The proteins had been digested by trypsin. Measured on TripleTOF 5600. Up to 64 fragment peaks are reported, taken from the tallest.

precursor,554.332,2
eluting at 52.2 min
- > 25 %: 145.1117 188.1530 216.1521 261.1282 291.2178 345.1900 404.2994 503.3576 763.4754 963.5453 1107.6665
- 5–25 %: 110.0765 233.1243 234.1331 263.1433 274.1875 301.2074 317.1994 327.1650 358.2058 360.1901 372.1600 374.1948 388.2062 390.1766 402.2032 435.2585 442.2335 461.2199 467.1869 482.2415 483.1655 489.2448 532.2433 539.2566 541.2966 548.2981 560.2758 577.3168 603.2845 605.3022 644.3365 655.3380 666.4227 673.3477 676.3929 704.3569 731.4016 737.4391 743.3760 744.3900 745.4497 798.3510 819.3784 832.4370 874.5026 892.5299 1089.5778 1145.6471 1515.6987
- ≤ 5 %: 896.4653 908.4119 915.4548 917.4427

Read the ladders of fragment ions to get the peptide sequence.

Precursor: m/z 554.332; charge: 2+; neutral mass: 1106.649 Da.

Series: y; read from: C-terminus; start: water plus a proton (19.018):
y1 291.2178: +272.2000 = K(+144.10)
y2 404.2994: +113.0816 = L/I
y3 503.3576: +99.0582 = V
y4 666.4227: +163.0651 = Y
y5 763.4754: +97.0527 = P
y6 892.5299: +129.0545 = E
Gap from the last y ion to MH+: 215.13 = A with the terminal +144.10

The b ions, taken from the N-terminus, build up from a proton (1.007):
b2 345.1900: +344.1827 = a gap consistent with A + E, after taking off the terminal +144.10
b3 442.2335: +97.0435 = P
b4 605.3022: +163.0687 = Y
MH+ less water exceeds the last b ion by 484.34, corresponding to a gap of unknown composition

Record: peptide (itraq4)-AEPYVIK(itraq4), matched; mass 1106.658 Da, calculated. Telling L from I takes more than these masses.

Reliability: 0.99
Explained peaks: 291.22 y1+, 404.30 y2+, 503.36 y3+, 666.42 y4+, 763.48 y5+, 892.53 y6+, 345.19 b2+, 442.23 b3+, 605.30 b4+, 274.19 y1-NH3+, 874.50 y6-H2O+, 188.15 a1+, 317.20 a2+, 1107.67 parent+, 360.19 int PYV